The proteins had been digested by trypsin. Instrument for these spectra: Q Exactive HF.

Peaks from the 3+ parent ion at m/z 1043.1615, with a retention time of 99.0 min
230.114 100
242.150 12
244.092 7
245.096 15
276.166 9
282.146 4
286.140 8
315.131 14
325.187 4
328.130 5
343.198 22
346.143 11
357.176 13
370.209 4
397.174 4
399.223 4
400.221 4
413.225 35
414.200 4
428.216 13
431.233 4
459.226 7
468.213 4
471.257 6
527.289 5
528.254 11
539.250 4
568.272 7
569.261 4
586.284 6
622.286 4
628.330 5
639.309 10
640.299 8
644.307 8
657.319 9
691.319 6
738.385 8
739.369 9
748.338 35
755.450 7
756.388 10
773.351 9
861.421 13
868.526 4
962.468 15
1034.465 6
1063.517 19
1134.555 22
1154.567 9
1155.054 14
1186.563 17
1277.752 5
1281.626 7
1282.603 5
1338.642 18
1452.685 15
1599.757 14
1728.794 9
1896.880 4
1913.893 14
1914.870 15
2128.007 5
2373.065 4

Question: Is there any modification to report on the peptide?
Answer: Yes, as follows: oxidation on M9.

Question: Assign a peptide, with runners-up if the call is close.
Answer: TQLQDAVPM[+15.9949]TLGQEFNGFATTLGYDHTR (near certain, 99%)

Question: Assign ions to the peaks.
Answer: b2 (230.11), y3 (413.23), y6 (748.34), y10 (1134.56), b3 (343.20), y9 (1063.52), y12 (1338.64), y21^2+ (1186.56), internal PM[+15.9949] (245.10), y8 (962.47), y13 (1452.69), y14 (1599.76), internal QDA (315.13), y17 (1913.89), internal LQD (357.18), y7 (861.42), internal LQDA (428.22), internal QL (242.15), y4 (528.25), internal PM[+15.9949]T (346.14), b7 (756.39), b6-H2O (639.31), y2 (276.17), b6 (657.32), y15 (1728.79), b7-NH3 (739.37), b7-H2O (738.39), b6-NH3 (640.30), internal PM[+15.9949]TLGQ (644.31), internal DAV (286.14), y11 (1281.63), internal PM[+15.9949]TL (459.23), internal QD (244.09), b5-H2O (568.27), b4 (471.26), y5 (691.32), b5 (586.28), internal PM[+15.9949]T-H2O (328.13), y19 (2128.01), internal QDAV (414.20), internal QLQ (370.21), b5-NH3 (569.26), b3-H2O (325.19), internal TLGQ (400.22)

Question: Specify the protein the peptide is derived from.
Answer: Aspartate ammonia-lyase (PWF71_09765, A0AAJ5V9R9, Microbacterium maritypicum), residues 193 to 220 (not unique: other genes encoding it, 1).